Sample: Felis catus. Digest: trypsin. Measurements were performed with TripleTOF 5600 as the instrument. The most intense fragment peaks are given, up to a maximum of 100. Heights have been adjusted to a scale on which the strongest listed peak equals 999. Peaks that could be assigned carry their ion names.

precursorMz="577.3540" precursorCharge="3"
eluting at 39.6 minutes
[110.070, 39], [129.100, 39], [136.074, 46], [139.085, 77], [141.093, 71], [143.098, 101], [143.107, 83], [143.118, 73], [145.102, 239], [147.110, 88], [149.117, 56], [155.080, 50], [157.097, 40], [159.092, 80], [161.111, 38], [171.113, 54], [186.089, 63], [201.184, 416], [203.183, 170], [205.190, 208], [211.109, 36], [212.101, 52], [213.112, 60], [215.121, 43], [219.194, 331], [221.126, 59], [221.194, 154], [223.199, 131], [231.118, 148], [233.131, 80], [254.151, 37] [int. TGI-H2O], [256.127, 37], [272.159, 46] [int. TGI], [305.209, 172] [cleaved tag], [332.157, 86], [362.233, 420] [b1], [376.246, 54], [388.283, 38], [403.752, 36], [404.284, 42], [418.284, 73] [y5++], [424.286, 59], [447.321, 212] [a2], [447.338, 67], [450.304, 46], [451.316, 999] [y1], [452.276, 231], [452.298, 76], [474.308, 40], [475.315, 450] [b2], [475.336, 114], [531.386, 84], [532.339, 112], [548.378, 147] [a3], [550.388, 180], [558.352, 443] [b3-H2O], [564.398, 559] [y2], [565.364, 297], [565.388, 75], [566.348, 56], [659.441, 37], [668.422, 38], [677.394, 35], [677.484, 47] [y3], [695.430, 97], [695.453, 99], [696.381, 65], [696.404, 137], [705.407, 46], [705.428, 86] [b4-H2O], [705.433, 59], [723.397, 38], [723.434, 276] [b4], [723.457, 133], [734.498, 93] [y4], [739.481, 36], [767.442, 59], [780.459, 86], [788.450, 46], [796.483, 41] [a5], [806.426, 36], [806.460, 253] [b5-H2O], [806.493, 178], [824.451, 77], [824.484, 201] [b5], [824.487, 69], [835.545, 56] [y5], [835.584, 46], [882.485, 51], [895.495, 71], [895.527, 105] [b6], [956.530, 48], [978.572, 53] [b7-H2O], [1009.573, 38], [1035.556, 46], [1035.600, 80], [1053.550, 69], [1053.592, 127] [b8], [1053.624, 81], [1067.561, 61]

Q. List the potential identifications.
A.
  (+304.21)-GLTFTATGILK(+304.21) - almost certain

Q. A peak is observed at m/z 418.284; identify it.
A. The peak at m/z 418.284 belongs to y5++, i.e. the last 5 residues (TGILK), charge 2+.

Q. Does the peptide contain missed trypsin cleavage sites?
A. No, none.

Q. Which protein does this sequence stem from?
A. VWFA domain-containing protein (ITGAD, A0ABI7YHW9), residues 223 to 233.

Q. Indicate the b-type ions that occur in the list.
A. b1, b2, b4, b5, b6 and b8.